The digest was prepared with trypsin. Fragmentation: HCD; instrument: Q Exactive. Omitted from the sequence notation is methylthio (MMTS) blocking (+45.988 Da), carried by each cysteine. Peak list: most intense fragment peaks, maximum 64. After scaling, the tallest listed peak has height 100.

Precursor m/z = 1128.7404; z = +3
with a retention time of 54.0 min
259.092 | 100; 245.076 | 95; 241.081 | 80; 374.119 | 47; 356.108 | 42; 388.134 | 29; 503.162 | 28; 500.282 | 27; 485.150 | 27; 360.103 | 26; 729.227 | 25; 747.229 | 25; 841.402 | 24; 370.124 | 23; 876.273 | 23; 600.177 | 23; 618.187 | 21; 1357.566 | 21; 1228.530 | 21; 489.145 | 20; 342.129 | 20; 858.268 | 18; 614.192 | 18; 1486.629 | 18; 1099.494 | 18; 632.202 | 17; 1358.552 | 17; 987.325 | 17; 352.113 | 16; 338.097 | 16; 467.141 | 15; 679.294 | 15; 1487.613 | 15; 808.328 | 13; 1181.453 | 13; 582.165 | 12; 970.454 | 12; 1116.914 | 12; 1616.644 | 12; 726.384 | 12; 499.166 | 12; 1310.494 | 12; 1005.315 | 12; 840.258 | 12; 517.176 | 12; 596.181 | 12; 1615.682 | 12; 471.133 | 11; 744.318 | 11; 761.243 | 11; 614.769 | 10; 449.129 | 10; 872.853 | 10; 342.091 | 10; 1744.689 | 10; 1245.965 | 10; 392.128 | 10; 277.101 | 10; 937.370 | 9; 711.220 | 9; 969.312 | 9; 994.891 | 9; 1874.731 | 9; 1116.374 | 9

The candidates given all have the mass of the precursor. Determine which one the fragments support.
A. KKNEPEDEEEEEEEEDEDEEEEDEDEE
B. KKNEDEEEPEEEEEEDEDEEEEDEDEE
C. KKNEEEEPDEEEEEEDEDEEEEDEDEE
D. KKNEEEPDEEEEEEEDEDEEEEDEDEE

KKNEPEDEEEEEEEEDEDEEEEDEDEE, candidate A.

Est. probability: 99%
Fragment matches: y2 +EE (277.101), y3 +D (392.128), b4 (500.282), b6 +PE (726.384), b7 +D (841.402), b8 +E (970.454), b9 +E (1099.494), b10 +E (1228.530), b10 2+ (614.769), b11 +E (1357.566), b11 2+ (679.294), b12 +E (1486.629), b13 +E (1615.682), b13 2+ (808.328), b14 +E (1744.689), b14 2+ (872.853), b15 2+ +E (937.370), b16 2+ +D (994.891), b18 2+ +ED (1116.914), b19 2+ +E (1181.453), b20 2+ +E (1245.965), b21 2+ +E (1310.494), y2-H2O (259.092), y3-H2O (374.119), y4-H2O (503.162), y5-H2O (618.187), y6-H2O (747.229), y7-H2O (876.273), y8-H2O (1005.315), int(ED) (245.076), int(DED-H2O) (342.091), int(PED) (342.129), int(DED) (360.103), int(EEE-H2O) (370.124), int(EEE) (388.134), int(EDED) (489.145), int(EEEE) (517.176)